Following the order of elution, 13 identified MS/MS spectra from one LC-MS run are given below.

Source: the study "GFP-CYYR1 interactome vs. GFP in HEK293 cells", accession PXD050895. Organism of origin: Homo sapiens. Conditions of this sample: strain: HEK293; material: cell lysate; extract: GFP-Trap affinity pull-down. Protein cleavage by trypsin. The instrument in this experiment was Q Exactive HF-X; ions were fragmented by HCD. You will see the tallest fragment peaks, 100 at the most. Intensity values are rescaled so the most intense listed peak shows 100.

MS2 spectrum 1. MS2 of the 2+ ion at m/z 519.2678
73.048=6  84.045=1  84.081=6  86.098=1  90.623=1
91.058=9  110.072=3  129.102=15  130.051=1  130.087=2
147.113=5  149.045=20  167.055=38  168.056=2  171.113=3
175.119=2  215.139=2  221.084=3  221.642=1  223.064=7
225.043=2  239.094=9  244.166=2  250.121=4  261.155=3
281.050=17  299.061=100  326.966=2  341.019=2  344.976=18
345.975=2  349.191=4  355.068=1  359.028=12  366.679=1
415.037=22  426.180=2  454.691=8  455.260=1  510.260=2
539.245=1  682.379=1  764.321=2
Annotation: 147.113 -> y1; 261.155 -> y2; 539.245 -> y4; 129.102 -> y1-H2O; 130.087 -> y1-NH3; 215.139 -> a2; 510.260 -> precursor-H2O²⁺; 84.045 -> Imm-E-H2O; 84.081 -> Imm-K-NH3; 86.098 -> Imm-L/I
Plausible peptides:
1. ELKQYDNK - 90%
Chemical formula: C45H72N12O16
Calculated mass: 1036.5189 Da
Share of listed intensity explained: 11%
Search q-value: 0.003

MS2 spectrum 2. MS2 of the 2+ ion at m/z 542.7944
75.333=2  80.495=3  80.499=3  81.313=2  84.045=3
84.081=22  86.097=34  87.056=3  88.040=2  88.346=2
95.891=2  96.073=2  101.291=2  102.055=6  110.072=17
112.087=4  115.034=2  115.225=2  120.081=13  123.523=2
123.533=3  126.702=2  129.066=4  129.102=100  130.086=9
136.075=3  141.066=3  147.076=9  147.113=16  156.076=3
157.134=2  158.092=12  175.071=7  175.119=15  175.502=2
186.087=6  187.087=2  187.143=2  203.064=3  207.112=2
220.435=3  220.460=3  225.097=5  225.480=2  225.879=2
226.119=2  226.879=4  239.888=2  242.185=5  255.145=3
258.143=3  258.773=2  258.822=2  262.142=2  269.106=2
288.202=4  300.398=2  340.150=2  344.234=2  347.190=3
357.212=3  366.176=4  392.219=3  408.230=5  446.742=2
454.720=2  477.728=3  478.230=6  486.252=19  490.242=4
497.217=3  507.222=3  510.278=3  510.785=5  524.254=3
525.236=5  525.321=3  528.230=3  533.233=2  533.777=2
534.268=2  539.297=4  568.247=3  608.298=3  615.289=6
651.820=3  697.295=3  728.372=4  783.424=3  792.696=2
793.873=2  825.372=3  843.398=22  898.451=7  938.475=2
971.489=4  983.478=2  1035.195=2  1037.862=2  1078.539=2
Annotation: 147.113 -> y1; 347.190 -> y3; 478.230 -> y4; 615.289 -> y5; 728.372 -> y6; 843.398 -> y7; 971.489 -> y8; 486.252 -> y8²⁺; 242.185 -> b2; 357.212 -> b3; 938.475 -> b8; 129.102 -> y1-H2O; 130.086 -> y1-NH3; 258.143 -> y2-H2O; 366.176 -> DLH internal; 497.217 -> DLHM internal; 84.045 -> Imm-E-H2O; 84.081 -> Imm-K-NH3; 86.097 -> Imm-L/I; 88.040 -> Imm-D; 102.055 -> Imm-E; 110.072 -> Imm-H
Plausible peptides:
1. IKDLHMAEK - 99%
Chemical formula: C47H81N13O14S
Calculated mass: 1083.5747 Da
Share of listed intensity explained: 54%
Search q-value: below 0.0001

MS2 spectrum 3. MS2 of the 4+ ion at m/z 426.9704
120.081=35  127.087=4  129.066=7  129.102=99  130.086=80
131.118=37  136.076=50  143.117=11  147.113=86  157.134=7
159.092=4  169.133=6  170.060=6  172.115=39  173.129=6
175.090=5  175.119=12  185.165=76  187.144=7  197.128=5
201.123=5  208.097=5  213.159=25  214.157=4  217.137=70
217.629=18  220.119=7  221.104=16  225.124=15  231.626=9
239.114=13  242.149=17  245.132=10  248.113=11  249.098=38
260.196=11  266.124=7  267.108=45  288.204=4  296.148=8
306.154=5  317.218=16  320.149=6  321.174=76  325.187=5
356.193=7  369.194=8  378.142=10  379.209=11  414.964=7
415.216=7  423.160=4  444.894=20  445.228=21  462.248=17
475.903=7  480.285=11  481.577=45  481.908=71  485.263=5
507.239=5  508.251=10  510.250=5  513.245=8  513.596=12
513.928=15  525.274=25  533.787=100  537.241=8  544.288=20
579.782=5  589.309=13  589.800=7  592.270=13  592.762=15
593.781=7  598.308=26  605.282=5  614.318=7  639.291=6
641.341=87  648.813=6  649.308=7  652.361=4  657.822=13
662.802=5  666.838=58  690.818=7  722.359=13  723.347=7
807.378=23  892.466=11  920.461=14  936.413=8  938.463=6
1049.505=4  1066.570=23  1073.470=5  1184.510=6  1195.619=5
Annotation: 147.113 -> y1; 260.196 -> y2; 317.218 -> y3; 480.285 -> y4; 485.263 -> y8²⁺; 1066.570 -> y9; 533.787 -> y9²⁺; 356.193 -> y9³⁺; 1195.619 -> y10; 598.308 -> y10²⁺; 666.838 -> y11²⁺; 444.894 -> y11³⁺; 525.274 -> y13³⁺; 245.132 -> b2; 510.250 -> b4; 639.291 -> b5; 320.149 -> b5²⁺; 129.102 -> y1-H2O; 130.086 -> y1-NH3; 589.309 -> y10-H2O²⁺; 589.800 -> y10-NH3²⁺; 722.359 -> y12-NH3²⁺; 217.137 -> a2; 379.209 -> LQH internal; 508.251 -> LQHE internal; 120.081 -> Imm-F; 136.076 -> Imm-Y; 445.228 -> y11³⁺ M+1
Plausible peptides:
1. MLQHEPDRAFYGLK - 99%
Chemical formula: C77H117N21O21S
Calculated mass: 1703.8454 Da
Share of listed intensity explained: 43%
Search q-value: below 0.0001

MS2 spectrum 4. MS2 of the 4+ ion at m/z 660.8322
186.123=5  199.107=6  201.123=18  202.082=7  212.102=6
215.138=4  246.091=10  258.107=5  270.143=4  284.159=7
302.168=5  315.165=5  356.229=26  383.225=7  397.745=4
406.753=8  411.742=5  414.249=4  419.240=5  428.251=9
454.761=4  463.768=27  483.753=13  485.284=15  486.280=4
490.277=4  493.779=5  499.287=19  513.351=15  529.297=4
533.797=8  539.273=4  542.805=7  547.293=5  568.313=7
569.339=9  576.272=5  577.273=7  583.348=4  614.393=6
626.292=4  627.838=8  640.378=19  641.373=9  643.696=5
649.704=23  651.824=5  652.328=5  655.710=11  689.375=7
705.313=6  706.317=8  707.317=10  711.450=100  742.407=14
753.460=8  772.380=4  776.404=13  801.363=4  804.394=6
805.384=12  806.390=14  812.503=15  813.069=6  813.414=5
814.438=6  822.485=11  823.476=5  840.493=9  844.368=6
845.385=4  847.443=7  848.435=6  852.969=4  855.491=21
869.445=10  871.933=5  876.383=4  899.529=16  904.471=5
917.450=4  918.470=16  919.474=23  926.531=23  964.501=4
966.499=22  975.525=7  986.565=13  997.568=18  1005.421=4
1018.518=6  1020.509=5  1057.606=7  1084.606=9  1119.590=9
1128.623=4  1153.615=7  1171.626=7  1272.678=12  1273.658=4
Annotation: 869.445 -> y9; 966.499 -> y10; 483.753 -> y10²⁺; 844.368 -> y17²⁺; 569.339 -> b5; 640.378 -> b6; 753.460 -> b7; 840.493 -> b8; 201.123 -> y2-NH3; 539.273 -> y11-H2O²⁺; 822.485 -> b8-H2O; 411.742 -> b8-H2O²⁺
Plausible peptides:
1. RVAELALSLSSTSDDEPPSSVSHGAK - 90%
Chemical formula: C110H182N32O43
Calculated mass: 2639.3039 Da
Share of listed intensity explained: 14%
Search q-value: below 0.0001
Further peaks fit a co-eluting peptide: ELRIETIAASSTPTPIRK, charge 3, m/z 661.71; its peaks: 513.351 -> y4; 614.393 -> y5; 711.450 -> y6; 742.407 -> b6; 812.503 -> y7; 855.491 -> b7; 899.529 -> y8; 926.531 -> b8; 986.565 -> y9; 997.568 -> b9; 1171.626 -> b11; 1272.678 -> b12

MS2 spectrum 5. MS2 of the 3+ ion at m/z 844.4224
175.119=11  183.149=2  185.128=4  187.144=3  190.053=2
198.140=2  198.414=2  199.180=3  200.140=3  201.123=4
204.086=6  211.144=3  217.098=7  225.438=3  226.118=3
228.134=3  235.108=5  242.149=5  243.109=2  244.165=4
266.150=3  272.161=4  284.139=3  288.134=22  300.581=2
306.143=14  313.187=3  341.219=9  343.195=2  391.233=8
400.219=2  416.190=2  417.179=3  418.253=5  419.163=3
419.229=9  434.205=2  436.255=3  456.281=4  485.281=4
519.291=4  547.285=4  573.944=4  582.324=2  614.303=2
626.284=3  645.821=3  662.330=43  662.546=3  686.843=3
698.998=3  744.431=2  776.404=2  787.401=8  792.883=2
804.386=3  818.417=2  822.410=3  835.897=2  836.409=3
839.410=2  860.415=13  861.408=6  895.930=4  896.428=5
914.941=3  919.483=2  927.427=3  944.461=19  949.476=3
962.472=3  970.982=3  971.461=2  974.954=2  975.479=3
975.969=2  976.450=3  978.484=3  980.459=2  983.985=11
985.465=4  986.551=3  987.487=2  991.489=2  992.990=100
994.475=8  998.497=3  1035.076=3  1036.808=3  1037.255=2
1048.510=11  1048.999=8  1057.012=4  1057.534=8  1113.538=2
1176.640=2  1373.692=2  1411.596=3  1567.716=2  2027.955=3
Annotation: 175.119 -> y1; 418.253 -> y3; 645.821 -> y11²⁺; 860.415 -> y16²⁺; 895.930 -> y17²⁺; 944.461 -> y18²⁺; 992.990 -> y19²⁺; 1057.012 -> y20²⁺; 235.108 -> b2; 306.143 -> b3; 419.229 -> b4; 547.285 -> b5; 662.330 -> y5-H2O; 987.487 -> y8-H2O; 1373.692 -> y12-H2O; 983.985 -> y19-H2O²⁺; 1048.510 -> y20-NH3²⁺; 217.098 -> b2-H2O; 288.134 -> b3-H2O; 391.233 -> a4; 519.291 -> a5; 185.128 -> AL internal; 226.118 -> QP internal; 242.149 -> LQ internal; 266.150 -> PPA internal; 272.161 -> SAL internal; 313.187 -> ALQ internal; 400.219 -> SALQ internal; 436.255 -> LQPP internal; 896.428 -> y17²⁺ M+1
Plausible peptides:
1. FSALQPPAPSGSTPSTPVEFDSRR - 90%
Chemical formula: C111H171N31O37
Calculated mass: 2530.2452 Da
Share of listed intensity explained: 60%
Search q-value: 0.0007

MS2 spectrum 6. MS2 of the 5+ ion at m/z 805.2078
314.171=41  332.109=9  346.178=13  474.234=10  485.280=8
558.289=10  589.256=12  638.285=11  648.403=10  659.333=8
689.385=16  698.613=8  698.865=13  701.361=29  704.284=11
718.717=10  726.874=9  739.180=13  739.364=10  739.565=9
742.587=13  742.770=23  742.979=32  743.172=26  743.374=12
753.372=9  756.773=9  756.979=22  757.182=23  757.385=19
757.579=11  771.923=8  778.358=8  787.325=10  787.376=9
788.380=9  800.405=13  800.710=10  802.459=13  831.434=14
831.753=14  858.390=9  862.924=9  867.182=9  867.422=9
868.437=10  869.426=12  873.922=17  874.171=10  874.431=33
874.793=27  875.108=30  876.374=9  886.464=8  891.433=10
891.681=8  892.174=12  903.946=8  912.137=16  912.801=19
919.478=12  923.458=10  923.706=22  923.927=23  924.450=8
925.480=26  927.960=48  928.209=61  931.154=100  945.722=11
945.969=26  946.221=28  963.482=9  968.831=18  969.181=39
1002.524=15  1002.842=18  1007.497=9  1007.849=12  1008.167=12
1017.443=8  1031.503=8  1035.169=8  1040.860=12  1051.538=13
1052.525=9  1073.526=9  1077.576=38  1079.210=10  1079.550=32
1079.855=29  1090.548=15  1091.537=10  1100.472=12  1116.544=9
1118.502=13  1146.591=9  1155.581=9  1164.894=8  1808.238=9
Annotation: 689.385 -> y6; 802.459 -> y7; 771.923 -> y13²⁺; 886.464 -> y15²⁺; 1077.576 -> y18²⁺; 718.717 -> y18³⁺; 831.434 -> y21³⁺; 874.431 -> y22³⁺; 912.137 -> y23³⁺; 931.154 -> y24³⁺; 968.831 -> y25³⁺; 1002.524 -> y26³⁺; 1040.860 -> y27³⁺; 1079.210 -> y28³⁺; 1155.581 -> y30³⁺; 314.171 -> b3; 558.289 -> b5; 659.333 -> b6; 1017.443 -> b9; 1118.502 -> b10; 698.865 -> y12-H2O²⁺; 1100.472 -> b10-H2O; 332.109 -> DDT internal; 474.234 -> PFTQ internal; 589.256 -> PFTQD internal; 704.284 -> PFTQDD internal; 1079.550 -> y28³⁺ M+1
Plausible peptides:
1. LEAPFTQDDTLGLENSHPVWTQKENQQLIKEVDAK - 90%
Chemical formula: C177H277N47O60
Calculated mass: 4021.0069 Da
Share of listed intensity explained: 31%
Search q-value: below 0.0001

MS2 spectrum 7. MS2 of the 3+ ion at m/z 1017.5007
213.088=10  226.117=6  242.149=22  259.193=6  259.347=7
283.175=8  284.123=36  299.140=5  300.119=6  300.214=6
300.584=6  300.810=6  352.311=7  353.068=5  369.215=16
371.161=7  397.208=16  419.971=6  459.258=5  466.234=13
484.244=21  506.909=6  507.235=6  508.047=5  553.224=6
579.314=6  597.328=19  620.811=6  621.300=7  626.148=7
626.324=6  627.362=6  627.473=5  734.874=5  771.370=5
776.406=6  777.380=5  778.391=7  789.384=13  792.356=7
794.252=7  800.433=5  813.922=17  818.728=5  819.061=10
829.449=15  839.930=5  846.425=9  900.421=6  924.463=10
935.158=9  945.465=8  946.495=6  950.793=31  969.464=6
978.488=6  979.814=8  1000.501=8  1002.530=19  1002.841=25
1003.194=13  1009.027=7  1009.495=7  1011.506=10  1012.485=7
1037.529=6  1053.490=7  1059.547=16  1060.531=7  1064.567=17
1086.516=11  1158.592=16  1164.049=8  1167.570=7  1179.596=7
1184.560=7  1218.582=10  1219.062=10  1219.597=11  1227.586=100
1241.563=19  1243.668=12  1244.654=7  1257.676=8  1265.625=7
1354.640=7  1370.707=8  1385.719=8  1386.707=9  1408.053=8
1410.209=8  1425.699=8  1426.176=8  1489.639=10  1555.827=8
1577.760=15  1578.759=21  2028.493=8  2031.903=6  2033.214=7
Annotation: 777.380 -> y8; 924.463 -> y9; 1053.490 -> y10; 1241.563 -> y12; 1354.640 -> y13; 1086.516 -> y20²⁺; 1227.586 -> y23²⁺; 1425.699 -> y27²⁺; 979.814 -> y28³⁺; 484.244 -> b5; 597.328 -> b6; 1218.582 -> y23-H2O²⁺; 1219.062 -> y23-NH3²⁺; 466.234 -> b5-H2O; 579.314 -> b6-H2O; 839.930 -> b16-H2O²⁺; 1011.506 -> precursor-H2O³⁺; 284.123 -> PDA internal; 300.119 -> SPD internal; 371.161 -> SPDA internal; 397.208 -> PDAI internal
Plausible peptides:
1. LSPDAIPGKWTSQDSLLGMEFSGRDASGK - 90%
Chemical formula: C132H208N36O45S
Calculated mass: 3049.4815 Da
Share of listed intensity explained: 32%
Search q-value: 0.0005

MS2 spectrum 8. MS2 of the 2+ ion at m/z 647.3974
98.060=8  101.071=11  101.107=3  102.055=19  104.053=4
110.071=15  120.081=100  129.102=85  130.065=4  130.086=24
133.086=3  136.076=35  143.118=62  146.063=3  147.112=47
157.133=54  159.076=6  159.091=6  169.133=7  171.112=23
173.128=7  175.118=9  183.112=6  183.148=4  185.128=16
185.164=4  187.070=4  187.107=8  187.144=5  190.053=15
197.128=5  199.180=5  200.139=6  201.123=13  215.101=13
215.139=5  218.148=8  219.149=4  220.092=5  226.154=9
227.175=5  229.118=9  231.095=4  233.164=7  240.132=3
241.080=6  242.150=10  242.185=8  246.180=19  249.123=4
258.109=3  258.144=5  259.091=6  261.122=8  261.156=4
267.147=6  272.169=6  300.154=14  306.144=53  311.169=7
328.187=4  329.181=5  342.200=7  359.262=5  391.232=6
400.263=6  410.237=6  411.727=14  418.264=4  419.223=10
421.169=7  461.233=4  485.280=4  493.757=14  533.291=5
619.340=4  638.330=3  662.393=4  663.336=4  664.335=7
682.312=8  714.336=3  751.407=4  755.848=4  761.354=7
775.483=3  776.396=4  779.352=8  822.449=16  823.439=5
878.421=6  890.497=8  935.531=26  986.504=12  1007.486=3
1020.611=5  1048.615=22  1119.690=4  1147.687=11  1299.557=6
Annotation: 147.112 -> y1; 246.180 -> y2; 359.262 -> y3; 638.330 -> b5; 751.407 -> b6; 822.449 -> b7; 411.727 -> b7²⁺; 935.531 -> b8; 1048.615 -> b9; 1147.687 -> b10; 129.102 -> y1-H2O; 130.086 -> y1-NH3; 197.128 -> a2; 1119.690 -> a10; 101.071 -> Imm-Q; 101.107 -> Imm-K; 102.055 -> Imm-E
Plausible peptides:
1. (pyro)-QLREQIALLVK - 99%
Chemical formula: C59H104N16O16
Calculated mass: 1292.7816 Da
Share of listed intensity explained: 28%
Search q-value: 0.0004

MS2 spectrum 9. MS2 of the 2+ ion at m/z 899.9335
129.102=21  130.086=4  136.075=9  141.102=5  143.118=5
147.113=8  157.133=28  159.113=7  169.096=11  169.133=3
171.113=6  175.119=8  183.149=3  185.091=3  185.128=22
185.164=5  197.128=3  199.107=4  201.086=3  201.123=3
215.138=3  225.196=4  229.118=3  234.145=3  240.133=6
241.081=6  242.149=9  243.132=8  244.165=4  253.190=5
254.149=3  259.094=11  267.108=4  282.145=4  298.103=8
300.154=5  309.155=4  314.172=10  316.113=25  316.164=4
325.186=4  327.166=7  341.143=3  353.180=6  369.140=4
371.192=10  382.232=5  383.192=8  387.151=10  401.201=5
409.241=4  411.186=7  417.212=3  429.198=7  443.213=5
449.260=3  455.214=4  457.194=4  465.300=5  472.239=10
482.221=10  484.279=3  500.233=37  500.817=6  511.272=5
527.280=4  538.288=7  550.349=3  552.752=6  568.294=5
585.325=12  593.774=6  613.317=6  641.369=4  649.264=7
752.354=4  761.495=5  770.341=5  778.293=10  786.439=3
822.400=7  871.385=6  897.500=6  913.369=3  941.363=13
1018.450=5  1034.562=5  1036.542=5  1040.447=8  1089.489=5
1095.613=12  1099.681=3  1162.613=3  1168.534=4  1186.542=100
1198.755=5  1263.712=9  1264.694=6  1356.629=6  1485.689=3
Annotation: 147.113 -> y1; 409.241 -> y3; 538.288 -> y4; 770.341 -> y6; 871.385 -> y7; 1018.450 -> y8; 1089.489 -> y9; 1186.542 -> y10; 593.774 -> y10²⁺; 1485.689 -> y13; 185.128 -> b2; 314.172 -> b3; 443.213 -> b4; 500.233 -> b5; 613.317 -> b6; 129.102 -> y1-H2O; 130.086 -> y1-NH3; 1168.534 -> y10-H2O; 482.221 -> b5-H2O; 157.133 -> a2; 472.239 -> a5; 585.325 -> a6; 282.145 -> EGI-H2O internal; 298.103 -> EEG-H2O internal; 300.154 -> EGI internal; 316.113 -> EEG internal; 316.164 -> PAF internal; 417.212 -> PAFT internal; 429.198 -> IEEG internal; 649.264 -> PAFTCE internal; 136.075 -> Imm-Y
Plausible peptides:
1. AIEEGIPAFTCEEYVK - 99%
Chemical formula: C81H123N17O27S
Calculated mass: 1797.8495 Da
Share of listed intensity explained: 51%
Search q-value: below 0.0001

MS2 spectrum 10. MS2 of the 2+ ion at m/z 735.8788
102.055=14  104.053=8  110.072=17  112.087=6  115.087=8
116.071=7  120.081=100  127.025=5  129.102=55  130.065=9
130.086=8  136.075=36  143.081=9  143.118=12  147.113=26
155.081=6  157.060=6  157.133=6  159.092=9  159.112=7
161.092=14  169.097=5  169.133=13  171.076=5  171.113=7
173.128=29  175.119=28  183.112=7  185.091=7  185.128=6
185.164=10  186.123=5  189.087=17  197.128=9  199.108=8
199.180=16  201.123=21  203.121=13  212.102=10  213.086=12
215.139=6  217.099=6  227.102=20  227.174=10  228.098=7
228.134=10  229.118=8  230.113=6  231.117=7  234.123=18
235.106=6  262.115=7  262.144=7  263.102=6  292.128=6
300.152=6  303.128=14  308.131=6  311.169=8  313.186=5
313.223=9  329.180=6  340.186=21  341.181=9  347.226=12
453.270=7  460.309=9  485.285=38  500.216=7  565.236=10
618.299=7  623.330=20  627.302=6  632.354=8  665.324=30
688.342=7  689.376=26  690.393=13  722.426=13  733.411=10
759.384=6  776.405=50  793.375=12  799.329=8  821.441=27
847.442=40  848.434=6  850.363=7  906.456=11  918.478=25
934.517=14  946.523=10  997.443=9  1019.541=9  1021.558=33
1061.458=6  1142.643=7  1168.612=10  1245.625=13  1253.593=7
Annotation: 147.113 -> y1; 347.226 -> y3; 460.309 -> y4; 690.393 -> y6; 821.441 -> y7; 934.517 -> y8; 1021.558 -> y9; 1168.612 -> y10; 189.087 -> b2; 303.128 -> b3; 129.102 -> y1-H2O; 130.086 -> y1-NH3; 171.076 -> b2-H2O; 161.092 -> a2; 102.055 -> Imm-E; 104.053 -> Imm-M; 120.081 -> Imm-F
Plausible peptides:
1. TSNFSLMTELSIK - 99%
Chemical formula: C64H107N15O22S
Calculated mass: 1469.7436 Da
Share of listed intensity explained: 28%
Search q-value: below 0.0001

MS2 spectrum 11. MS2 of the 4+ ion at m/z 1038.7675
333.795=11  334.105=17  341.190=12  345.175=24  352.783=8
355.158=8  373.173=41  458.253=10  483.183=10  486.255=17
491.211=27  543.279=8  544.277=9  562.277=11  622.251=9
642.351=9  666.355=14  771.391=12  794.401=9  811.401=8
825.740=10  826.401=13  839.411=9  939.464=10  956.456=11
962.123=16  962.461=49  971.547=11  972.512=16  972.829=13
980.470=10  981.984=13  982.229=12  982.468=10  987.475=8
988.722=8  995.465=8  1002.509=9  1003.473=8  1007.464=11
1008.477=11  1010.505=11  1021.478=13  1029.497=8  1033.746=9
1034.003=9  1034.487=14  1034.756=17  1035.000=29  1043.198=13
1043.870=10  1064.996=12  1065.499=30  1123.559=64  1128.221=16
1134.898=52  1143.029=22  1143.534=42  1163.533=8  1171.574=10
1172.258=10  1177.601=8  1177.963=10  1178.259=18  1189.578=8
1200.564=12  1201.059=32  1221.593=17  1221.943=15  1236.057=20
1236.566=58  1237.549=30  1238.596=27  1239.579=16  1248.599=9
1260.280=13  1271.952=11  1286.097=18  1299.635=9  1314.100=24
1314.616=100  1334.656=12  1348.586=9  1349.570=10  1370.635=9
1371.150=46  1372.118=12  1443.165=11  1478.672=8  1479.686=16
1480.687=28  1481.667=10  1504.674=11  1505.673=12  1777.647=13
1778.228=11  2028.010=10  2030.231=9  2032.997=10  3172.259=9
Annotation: 341.190 -> y3; 771.391 -> y6; 1189.578 -> y21²⁺; 825.740 -> y22³⁺; 1010.505 -> y27³⁺; 1134.898 -> y30³⁺; 1177.601 -> y31³⁺; 491.211 -> b4; 622.251 -> b5; 839.411 -> b14²⁺; 1299.635 -> b23²⁺; 1035.000 -> y18-H2O²⁺
Plausible peptides:
1. DLFDMKPFEDALRVPPPPQSVSMAEQLRGEPWFHGK - 90%
Chemical formula: C189H283N49O53S2
Calculated mass: 4151.0397 Da
Share of listed intensity explained: 12%
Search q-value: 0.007

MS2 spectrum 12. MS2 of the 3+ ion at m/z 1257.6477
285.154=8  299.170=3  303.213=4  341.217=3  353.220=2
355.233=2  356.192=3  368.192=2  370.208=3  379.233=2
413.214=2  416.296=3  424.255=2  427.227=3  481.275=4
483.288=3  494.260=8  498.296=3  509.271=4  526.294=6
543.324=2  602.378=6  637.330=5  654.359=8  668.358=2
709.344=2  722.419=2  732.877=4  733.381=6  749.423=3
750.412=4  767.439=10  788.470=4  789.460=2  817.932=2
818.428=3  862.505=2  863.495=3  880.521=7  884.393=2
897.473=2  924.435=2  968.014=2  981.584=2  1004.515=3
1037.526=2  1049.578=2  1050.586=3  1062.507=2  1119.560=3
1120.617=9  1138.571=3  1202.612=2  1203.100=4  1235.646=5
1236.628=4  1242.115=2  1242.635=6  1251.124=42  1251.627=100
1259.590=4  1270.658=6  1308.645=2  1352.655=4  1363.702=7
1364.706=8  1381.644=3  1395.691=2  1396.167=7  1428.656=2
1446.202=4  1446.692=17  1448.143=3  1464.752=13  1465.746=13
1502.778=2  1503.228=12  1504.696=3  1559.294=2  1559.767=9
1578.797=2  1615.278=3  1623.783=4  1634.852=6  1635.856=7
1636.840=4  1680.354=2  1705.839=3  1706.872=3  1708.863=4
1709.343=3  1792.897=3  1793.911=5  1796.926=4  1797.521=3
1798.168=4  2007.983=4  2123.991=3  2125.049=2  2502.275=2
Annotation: 303.213 -> y2; 416.296 -> y3; 602.378 -> y4; 788.470 -> y6; 1049.578 -> y8; 1120.617 -> y9; 1235.646 -> y10; 1363.702 -> y12; 732.877 -> y13²⁺; 1634.852 -> y15; 817.932 -> y15²⁺; 1004.515 -> y19²⁺; 1202.612 -> y23²⁺; 1251.124 -> y24²⁺; 1308.645 -> y25²⁺; 1395.691 -> y27²⁺; 1446.202 -> y28²⁺; 1502.778 -> y29²⁺; 1559.294 -> y30²⁺; 285.154 -> b3; 356.192 -> b4; 413.214 -> b5; 526.294 -> b6; 654.359 -> b7; 767.439 -> b8; 880.521 -> b9; 981.584 -> b10; 1270.658 -> b13; 1464.752 -> b15; 1242.115 -> y24-H2O²⁺; 1242.635 -> y24-NH3²⁺; 509.271 -> b6-NH3; 637.330 -> b7-NH3; 749.423 -> b8-H2O; 750.412 -> b8-NH3; 862.505 -> b9-H2O; 863.495 -> b9-NH3; 1050.586 -> b11-H2O; 1251.627 -> precursor-H2O³⁺; 299.170 -> GLQ internal; 355.233 -> LQL internal; 370.208 -> QAGL internal; 379.233 -> PPAL internal; 494.260 -> PPALD internal; 733.381 -> y13²⁺ M+1; 818.428 -> y15²⁺ M+1; 1364.706 -> y12 M+1; 1465.746 -> b15 M+1; 1635.856 -> y15 M+1
Plausible peptides:
1. VGQAGLQLLTSSDPPALDSQSAGITGADANFSVWIKR - 99%
Chemical formula: C165H264N46O55
Calculated mass: 3769.9275 Da
Share of listed intensity explained: 67%
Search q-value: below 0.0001

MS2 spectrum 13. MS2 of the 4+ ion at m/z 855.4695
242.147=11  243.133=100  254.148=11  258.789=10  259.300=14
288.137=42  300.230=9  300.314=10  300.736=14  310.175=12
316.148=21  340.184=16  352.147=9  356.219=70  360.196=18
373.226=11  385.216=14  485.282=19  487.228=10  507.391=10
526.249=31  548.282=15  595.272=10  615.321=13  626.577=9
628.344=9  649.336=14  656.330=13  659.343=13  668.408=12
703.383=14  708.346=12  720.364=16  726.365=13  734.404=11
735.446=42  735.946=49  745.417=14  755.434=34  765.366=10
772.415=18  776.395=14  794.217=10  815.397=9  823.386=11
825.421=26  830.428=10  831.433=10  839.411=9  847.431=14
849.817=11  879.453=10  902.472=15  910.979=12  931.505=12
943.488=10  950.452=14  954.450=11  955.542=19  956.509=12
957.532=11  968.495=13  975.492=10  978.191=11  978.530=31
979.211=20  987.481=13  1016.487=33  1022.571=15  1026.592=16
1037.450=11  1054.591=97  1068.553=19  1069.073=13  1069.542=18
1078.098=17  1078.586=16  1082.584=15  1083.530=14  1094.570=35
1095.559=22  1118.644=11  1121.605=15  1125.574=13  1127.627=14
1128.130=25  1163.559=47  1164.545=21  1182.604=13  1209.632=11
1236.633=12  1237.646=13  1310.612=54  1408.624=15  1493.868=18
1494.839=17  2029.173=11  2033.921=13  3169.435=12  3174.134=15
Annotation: 385.216 -> y3; 668.408 -> y6; 755.434 -> y7; 955.542 -> y9; 1026.592 -> y10; 1493.868 -> y15; 1054.591 -> y20²⁺; 978.191 -> y28³⁺; 243.133 -> b2; 356.219 -> b3; 879.453 -> b8-H2O; 316.148 -> DSL internal; 340.184 -> PEL internal; 526.249 -> PELAD internal; 978.530 -> y28³⁺ M+1
Plausible peptides:
1. IEIMPELADSLVPM(ox)EIKPGISLATVSAVLHTK - 90%
Chemical formula: C153H260N36O47S2
Calculated mass: 3417.8503 Da
Share of listed intensity explained: 27%
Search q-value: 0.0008